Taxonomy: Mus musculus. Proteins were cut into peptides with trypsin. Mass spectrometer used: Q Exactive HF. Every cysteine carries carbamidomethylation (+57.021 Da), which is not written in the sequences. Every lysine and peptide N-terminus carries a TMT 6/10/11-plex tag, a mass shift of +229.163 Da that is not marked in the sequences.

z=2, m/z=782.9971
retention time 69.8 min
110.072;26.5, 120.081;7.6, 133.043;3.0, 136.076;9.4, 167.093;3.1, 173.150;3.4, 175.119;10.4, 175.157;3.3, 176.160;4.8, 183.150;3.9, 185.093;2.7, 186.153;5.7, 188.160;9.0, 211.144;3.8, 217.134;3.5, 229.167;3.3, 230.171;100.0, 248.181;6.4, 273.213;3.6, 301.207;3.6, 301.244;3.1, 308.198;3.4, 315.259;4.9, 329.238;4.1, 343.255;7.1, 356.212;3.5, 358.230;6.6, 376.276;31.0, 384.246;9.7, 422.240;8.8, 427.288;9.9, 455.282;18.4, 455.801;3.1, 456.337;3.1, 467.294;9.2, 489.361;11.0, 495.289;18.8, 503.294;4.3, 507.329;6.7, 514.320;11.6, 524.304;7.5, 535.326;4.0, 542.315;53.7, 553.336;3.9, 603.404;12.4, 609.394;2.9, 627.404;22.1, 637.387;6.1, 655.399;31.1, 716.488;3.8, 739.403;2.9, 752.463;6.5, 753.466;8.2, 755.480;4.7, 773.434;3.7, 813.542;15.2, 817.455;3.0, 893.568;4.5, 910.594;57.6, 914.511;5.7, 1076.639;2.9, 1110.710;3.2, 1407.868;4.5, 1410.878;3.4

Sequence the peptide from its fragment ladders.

The neutral mass is 1563.980 Da for the 2+ precursor at m/z 782.9971.

y ladder as read from the C-terminus, with water plus a proton (19.018) as the base:
y1 376.276: +357.258 = K(+229.16)
y2 489.361: +113.085 = L/I
y3 603.404: +114.043 = N
y4 716.488: +113.084 = L/I
y5 813.542: +97.054 = P
y6 910.594: +97.052 = P
y8 1110.710: +200.116 = a gap that fits L/I + S, or T + V (order open)
Last y ion to MH+: 454.28 = a gap that fits P + Q, after taking off the terminal +229.16 (order open)

The b ions, taken from the N-terminus, build up from a proton (1.007):
b2 384.246: +383.239 = a gap that fits G + P, after taking off the terminal +229.16 (order open)
b3 455.282: +71.036 = A
b4 542.315: +87.033 = S
b5 655.399: +113.084 = L/I
b 1076.639: +421.240 = an unread stretch
Last b ion to MH+ minus water: 470.34 = a gap that fits K(+229.16) + L/I (order open)

That gives [383.239 Da]ASLPPLNLK; these steps do not settle the rest. Leu and Ile weigh the same, so both are written L.

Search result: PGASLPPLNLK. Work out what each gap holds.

(tmt)-PG accounts for the 383.239 gap (calc. 383.237).
The whole peptide comes to 1563.975 Da, against 1563.980 measured.

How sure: confident
Peak annotations:
183.150 int LP-CO
211.144 int LP
230.171 whole tag
308.198 int LPP
376.276 y1
384.246 b2
422.240 int PPLN
427.288 a3
455.282 b3
455.801 y6²⁺
489.361 y2
514.320 a4
524.304 b4-H2O
535.326 int PPLNL
542.315 b4
603.404 y3
627.404 a5
637.387 b5-H2O
655.399 b5
716.488 y4
813.542 y5
893.568 y6-NH3
910.594 y6
1076.639 b9
1110.710 y8